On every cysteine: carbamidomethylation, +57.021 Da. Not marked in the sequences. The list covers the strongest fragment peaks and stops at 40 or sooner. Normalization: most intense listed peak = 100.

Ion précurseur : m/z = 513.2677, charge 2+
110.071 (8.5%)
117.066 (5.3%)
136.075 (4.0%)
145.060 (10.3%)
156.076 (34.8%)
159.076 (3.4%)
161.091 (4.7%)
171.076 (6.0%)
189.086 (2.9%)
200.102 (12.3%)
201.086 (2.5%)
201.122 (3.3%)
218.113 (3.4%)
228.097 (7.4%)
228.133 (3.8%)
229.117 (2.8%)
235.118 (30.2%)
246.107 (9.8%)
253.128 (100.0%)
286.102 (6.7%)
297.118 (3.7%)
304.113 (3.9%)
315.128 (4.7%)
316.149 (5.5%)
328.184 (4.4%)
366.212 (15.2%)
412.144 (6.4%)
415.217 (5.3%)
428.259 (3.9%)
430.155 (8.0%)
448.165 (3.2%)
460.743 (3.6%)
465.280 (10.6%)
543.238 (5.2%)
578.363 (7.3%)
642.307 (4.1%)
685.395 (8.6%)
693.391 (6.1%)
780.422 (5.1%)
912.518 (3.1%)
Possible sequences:
1. SGTSDIVLPH [99%]
Molecular formula: C44H72N12O16 | Calculated monoisotopic mass: 1024.5189 Da | Error: +1.9 ppm | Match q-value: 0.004 | Measured neutral mass: 1024.521 Da | Order not fixed by the main ion series: S1-G2
Fragment matches: 110.071 Imm-H, 117.066 a2, 145.060 b2, 156.076 y1, 159.076 int(GT), 161.091 int(TS-CO), 171.076 int(TS-H2O), 189.086 int(TS), 201.122 int(DI-CO), 218.113 a3, 228.097 b3-H2O, 229.117 int(DI), 235.118 y2-H2O, 246.107 b3, 253.128 y2, 286.102 int(TSD-H2O), 304.113 int(TSD), 315.128 b4-H2O, 316.149 int(SDI), 328.184 int(DIV), 366.212 y3, 415.217 int(SDIV), 430.155 b5-H2O, 448.165 b5, 460.743 y9-H2O++, 465.280 y4, 543.238 b6-H2O, 578.363 y5, 642.307 b7-H2O, 693.391 y6, 780.422 y7

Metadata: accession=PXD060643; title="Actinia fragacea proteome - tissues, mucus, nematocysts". Biological source: Actinia fragacea. Protein digestion was performed with trypsin. These spectra were measured on Q Exactive HF.